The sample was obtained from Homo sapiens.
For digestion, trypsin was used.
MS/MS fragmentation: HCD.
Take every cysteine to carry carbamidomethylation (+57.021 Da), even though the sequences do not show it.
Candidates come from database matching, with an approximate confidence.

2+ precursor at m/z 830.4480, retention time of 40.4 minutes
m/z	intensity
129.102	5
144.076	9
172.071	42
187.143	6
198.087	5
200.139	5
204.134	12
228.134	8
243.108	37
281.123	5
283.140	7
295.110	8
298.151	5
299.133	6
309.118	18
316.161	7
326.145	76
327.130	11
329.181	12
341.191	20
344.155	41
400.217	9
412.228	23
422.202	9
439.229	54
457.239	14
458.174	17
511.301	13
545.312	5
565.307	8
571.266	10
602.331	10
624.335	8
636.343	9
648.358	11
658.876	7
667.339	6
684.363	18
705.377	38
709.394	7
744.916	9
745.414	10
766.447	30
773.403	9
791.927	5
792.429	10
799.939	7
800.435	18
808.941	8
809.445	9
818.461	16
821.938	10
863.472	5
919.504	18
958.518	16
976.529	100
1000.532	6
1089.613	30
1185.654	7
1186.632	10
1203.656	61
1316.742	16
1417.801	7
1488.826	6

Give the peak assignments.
[(204.13, "y2"), (341.19, "y3"), (412.23, "y4"), (511.30, "y5"), (648.36, "y6"), (705.38, "y7"), (818.46, "y8"), (919.50, "y9"), (976.53, "y10"), (1089.61, "y11"), (545.31, "y11(2+)"), (1203.66, "y12"), (602.33, "y12(2+)"), (1316.74, "y13"), (658.88, "y13(2+)"), (709.39, "y14(2+)"), (1488.83, "y15"), (744.92, "y15(2+)"), (172.07, "b1"), (243.11, "b2"), (344.16, "b3"), (457.24, "b4"), (684.36, "b6"), (129.10, "y1-H2O"), (958.52, "y10-H2O"), (1185.65, "y12-H2O"), (1186.63, "y12-NH3"), (326.15, "b3-H2O"), (327.13, "b3-NH3"), (439.23, "b4-H2O"), (667.34, "b6-NH3"), (144.08, "a1"), (316.16, "a3"), (821.94, "prec-NH3(2+)"), (200.14, "internal IN-CO"), (228.13, "internal IN"), (329.18, "internal TIN"), (400.22, "internal ATIN"), (745.41, "y15(2+) M+1")]

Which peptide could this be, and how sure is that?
{"(carb)-QATINIGTIGHVAHGK": "99%"}

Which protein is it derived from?
Eukaryotic translation initiation factor 2 subunit 3B (EIF2S3B, Q2VIR3), residues 39 to 54; the same sequence is also encoded elsewhere (other genes: 1).

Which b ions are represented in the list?
b1, b2, b3, b4 and b6.

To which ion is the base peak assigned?
The ion y10 gives the peak at m/z 976.529; it corresponds to the last 10 residues (GTIGHVAHGK), charge 1+.